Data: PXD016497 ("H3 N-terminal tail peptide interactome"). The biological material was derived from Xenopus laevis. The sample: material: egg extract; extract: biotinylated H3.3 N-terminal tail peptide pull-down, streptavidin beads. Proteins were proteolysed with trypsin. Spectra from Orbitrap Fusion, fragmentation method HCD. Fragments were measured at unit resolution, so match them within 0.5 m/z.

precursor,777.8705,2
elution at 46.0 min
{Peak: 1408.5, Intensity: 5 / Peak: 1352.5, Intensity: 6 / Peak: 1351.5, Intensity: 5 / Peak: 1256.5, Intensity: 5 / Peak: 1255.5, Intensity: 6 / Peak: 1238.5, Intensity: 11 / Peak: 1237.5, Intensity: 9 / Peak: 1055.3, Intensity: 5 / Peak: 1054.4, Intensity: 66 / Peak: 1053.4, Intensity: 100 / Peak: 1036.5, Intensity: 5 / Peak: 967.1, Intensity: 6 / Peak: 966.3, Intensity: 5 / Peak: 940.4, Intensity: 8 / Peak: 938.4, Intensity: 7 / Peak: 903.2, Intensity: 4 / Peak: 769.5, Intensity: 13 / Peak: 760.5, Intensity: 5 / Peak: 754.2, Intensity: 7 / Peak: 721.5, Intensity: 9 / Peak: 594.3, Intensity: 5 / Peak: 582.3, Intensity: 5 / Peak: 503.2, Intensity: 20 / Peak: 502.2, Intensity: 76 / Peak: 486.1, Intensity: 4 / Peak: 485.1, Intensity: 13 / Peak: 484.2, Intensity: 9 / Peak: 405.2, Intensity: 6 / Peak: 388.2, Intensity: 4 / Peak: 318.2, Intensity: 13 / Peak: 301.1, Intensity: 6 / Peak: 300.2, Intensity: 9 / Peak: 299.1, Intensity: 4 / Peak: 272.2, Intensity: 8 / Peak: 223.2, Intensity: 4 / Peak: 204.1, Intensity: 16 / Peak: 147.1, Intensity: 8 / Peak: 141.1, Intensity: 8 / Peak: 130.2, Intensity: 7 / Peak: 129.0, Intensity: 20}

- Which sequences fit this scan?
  {"LWGDRYFDPSNGK": "99%"}

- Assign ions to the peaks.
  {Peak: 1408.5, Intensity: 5 b12+ / Peak: 1352.5, Intensity: 6 ? / Peak: 1351.5, Intensity: 5 b11+ / Peak: 1256.5, Intensity: 5 y11+ isotope / Peak: 1255.5, Intensity: 6 y11+ / Peak: 1238.5, Intensity: 11 y11-NH3+ / Peak: 1237.5, Intensity: 9 b10+ / Peak: 1055.3, Intensity: 5 ? / Peak: 1054.4, Intensity: 66 b8+ isotope / Peak: 1053.4, Intensity: 100 b8+ / Peak: 1036.5, Intensity: 5 b8-NH3+ / Peak: 967.1, Intensity: 6 ? / Peak: 966.3, Intensity: 5 ? / Peak: 940.4, Intensity: 8 ? / Peak: 938.4, Intensity: 7 b7+ / Peak: 903.2, Intensity: 4 ? / Peak: 769.5, Intensity: 13 ? / Peak: 760.5, Intensity: 5 ? / Peak: 754.2, Intensity: 7 ? / Peak: 721.5, Intensity: 9 y12++ / Peak: 594.3, Intensity: 5 ? / Peak: 582.3, Intensity: 5 ? / Peak: 503.2, Intensity: 20 y5+ isotope / Peak: 502.2, Intensity: 76 y5+ / Peak: 486.1, Intensity: 4 y5-NH3+ isotope / Peak: 485.1, Intensity: 13 y5-NH3+ / Peak: 484.2, Intensity: 9 y5-H2O+ / Peak: 405.2, Intensity: 6 y4+ / Peak: 388.2, Intensity: 4 y4-NH3+ / Peak: 318.2, Intensity: 13 y3+ / Peak: 301.1, Intensity: 6 ? / Peak: 300.2, Intensity: 9 ? / Peak: 299.1, Intensity: 4 ? / Peak: 272.2, Intensity: 8 a2+ / Peak: 223.2, Intensity: 4 ? / Peak: 204.1, Intensity: 16 y2+ / Peak: 147.1, Intensity: 8 y1+ / Peak: 141.1, Intensity: 8 ? / Peak: 130.2, Intensity: 7 ? / Peak: 129.0, Intensity: 20 y1-H2O+}

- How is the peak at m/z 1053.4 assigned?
  m/z 1053.4 is assigned as b8+, that is, the first 8 residues (LWGDRYFD), charge 1+.

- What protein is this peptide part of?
  Elongation factor 2 (eef2.1.L, Q7ZXP8), residues 260 to 272; number of other genes with the same peptide: 2.

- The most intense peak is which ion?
  m/z 1053.4: b8+, the first 8 residues (LWGDRYFD), charge 1+.

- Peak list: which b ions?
  b7, b8, b10, b11 and b12.